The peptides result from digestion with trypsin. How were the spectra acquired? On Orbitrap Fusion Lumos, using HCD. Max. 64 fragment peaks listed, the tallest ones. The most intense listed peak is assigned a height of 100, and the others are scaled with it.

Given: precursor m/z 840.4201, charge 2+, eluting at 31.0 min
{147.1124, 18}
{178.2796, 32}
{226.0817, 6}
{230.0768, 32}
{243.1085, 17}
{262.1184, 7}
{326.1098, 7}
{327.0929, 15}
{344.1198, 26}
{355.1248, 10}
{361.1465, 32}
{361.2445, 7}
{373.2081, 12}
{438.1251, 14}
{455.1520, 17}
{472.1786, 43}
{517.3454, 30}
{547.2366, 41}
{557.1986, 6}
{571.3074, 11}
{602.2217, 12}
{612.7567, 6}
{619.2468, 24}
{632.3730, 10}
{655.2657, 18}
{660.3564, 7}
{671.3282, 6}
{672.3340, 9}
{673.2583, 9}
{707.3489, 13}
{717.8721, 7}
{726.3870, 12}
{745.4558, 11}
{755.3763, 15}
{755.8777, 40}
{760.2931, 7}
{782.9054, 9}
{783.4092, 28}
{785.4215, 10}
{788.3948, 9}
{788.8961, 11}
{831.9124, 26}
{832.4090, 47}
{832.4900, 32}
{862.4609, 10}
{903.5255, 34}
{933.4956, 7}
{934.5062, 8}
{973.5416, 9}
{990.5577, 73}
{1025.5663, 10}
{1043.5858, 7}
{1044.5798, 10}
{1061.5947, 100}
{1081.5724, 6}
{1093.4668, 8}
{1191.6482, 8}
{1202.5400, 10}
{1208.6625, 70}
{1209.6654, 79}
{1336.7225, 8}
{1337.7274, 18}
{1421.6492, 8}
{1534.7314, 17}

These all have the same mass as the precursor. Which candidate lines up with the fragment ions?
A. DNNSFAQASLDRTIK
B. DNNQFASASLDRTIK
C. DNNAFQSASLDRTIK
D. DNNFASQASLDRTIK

DNNQFASASLDRTIK, labeled B. The b and y ion matches total 11 for A, 16 for B, 12 for C and 11 for D.

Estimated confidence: 99%
Assignments: 147.1124 y1, 230.0768 b2, 243.1085 internal-NQ, 326.1098 b3-H2O, 327.0929 b3-NH3, 344.1198 b3, 361.2445 y3, 455.1520 b4-NH3, 472.1786 b4, 517.3454 y4, 602.2217 b5-NH3, 619.2468 b5, 632.3730 y5, 660.3564 y12-NH3²⁺, 673.2583 b6-NH3, 745.4558 y6, 760.2931 b7-NH3, 782.9054 y14²⁺, 831.9124 precursor-NH3²⁺, 832.4090 precursor-NH3²⁺ iso1, 832.4900 y7, 903.5255 y8, 990.5577 y9, 1043.5858 y10-H2O, 1061.5947 y10, 1208.6625 y11, 1209.6654 y11 iso1, 1336.7225 y12